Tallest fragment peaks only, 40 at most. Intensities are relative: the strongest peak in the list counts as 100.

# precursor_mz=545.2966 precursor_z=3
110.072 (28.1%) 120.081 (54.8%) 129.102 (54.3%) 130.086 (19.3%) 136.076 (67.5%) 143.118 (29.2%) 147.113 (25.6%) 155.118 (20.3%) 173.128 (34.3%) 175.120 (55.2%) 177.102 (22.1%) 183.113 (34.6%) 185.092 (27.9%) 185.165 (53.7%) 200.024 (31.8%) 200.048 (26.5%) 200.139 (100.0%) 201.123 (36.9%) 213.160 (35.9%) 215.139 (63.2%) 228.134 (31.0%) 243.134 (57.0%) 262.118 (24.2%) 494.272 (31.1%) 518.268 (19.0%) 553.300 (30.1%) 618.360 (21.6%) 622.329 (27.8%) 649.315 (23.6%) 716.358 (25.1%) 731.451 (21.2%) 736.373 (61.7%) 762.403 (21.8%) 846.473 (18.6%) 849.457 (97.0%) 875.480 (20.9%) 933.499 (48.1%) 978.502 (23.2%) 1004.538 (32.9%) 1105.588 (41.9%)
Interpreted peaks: 175.120 (y1); 618.360 (y5); 731.451 (y6); 846.473 (y7); 933.499 (y8); 1004.538 (y9); 1105.588 (y10); 553.300 (y10++); 228.134 (b2); 200.139 (a2)
Top candidate: NLTTVTASDLDTVKR - 99%
Modifications: none
Theoretical neutral mass: 1632.8683 Da
Precursor mass error: -0.2 ppm
Explained intensity: 27%
Backbone bonds with an ion: 8 of 14
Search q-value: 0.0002
Neutral mass: 1632.868 Da
Probably co-isolated: LELNQATFR, charge 2, m/z 546.30; its peaks: 243.134 (b2); 494.272 (y4); 622.329 (y5); 736.373 (y6); 849.457 (y7); 978.502 (y8)

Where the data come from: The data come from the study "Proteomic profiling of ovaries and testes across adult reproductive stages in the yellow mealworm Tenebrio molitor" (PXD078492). The sample was taken from Tenebrio molitor. The study profiles the proteomes of adult yellow mealworm gonads to follow reproductive ageing. Ovaries and testes were taken from one eclosion cohort at 1, 20 and 50 days after eclosion: newly emerged adults, peak oviposition and post-peak. Recorded for this sample: material: ovary; time: 1 days post-eclosion. Digestion enzyme: trypsin. Mass spectrometer Q Exactive HF, fragmentation HCD.